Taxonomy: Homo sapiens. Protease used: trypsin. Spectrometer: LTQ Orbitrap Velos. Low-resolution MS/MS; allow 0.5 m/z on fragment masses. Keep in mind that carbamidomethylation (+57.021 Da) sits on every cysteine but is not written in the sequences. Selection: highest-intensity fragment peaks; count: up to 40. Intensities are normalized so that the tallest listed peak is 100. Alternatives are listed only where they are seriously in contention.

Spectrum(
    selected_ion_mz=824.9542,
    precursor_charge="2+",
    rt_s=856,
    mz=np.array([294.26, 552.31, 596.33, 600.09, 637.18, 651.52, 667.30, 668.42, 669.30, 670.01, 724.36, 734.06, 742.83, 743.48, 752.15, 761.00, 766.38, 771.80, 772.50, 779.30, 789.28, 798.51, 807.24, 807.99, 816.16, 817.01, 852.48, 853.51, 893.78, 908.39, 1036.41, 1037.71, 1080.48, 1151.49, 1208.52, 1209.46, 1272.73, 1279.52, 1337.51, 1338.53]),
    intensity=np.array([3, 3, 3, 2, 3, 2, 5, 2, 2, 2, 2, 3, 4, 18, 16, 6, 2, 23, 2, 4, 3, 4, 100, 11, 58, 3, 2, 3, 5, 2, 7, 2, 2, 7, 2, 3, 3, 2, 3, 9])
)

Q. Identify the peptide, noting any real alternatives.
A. QLQKDKEKVEEFK 99%

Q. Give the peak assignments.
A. 294.26 = y2, 552.31 = y4, 596.33 = b5-NH3, 724.36 = b6-NH3, 752.15 = b12++ or y12-H2O++, 761.00 = y12++, 779.30 = y6, 816.16 = parent-H2O++, 853.51 = b7-NH3, 908.39 = y7, 1036.41 = y8, 1080.48 = b9-NH3, 1151.49 = y9, 1208.52 = b10-H2O, 1209.46 = b10-NH3, 1337.51 = b11-H2O, 1338.53 = b11-NH3

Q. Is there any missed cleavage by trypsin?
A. 3 in total, after K4, K6 and K8.

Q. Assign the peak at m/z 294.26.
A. m/z 294.26, ion y2, the last 2 residues (FK), charge 1+.